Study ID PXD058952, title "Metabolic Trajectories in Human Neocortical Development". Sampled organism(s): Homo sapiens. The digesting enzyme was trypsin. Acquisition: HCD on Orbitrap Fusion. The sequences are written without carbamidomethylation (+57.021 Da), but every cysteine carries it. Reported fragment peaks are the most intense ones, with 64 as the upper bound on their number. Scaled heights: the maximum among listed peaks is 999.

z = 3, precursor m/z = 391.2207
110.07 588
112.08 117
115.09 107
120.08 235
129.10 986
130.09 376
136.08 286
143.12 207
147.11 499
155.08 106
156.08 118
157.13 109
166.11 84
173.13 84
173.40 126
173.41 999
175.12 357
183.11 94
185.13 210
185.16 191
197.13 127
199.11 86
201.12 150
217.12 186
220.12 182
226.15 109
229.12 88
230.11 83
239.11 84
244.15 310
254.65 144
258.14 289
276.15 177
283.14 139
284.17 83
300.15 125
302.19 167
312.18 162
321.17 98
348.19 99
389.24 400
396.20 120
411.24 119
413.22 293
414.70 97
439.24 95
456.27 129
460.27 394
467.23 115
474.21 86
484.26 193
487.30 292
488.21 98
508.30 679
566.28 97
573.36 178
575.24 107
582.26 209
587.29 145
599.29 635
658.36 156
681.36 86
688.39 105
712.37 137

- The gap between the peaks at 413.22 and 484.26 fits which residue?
  The interval measures 71.04 and matches alanine (A), residue mass 71.04.

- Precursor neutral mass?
  1170.640 Da = 3 × (m/z − 1.00728).

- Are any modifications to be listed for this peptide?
  The answer is no.

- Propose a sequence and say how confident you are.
  GRAQADLALEK
Probability: 0.99

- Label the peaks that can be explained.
  129.10 is y1-H2O; 599.29 is b6; 147.11 is y1; 389.24 is y3; 460.27 is y4; 130.09 is y1-NH3; 413.22 is b4; 258.14 is y2-H2O; 582.26 is b6-NH3; 484.26 is b5; 573.36 is y5; 276.15 is y2; 712.37 is b7; 456.27 is a5; 300.15 is internal ADL; 396.20 is b4-NH3; 467.23 is b5-NH3; 688.39 is y6

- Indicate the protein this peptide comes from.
  Nuclear mitotic apparatus protein 1 (NUMA1, Q14980), residues 1014 to 1024.

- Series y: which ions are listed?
  y1, y2, y3, y4, y5 and y6.

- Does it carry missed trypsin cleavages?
  Total missed: 1 (after R2).

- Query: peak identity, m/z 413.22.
  The peak at m/z 413.22 is assigned to b4, which represents the first 4 residues (GRAQ), charge 1+.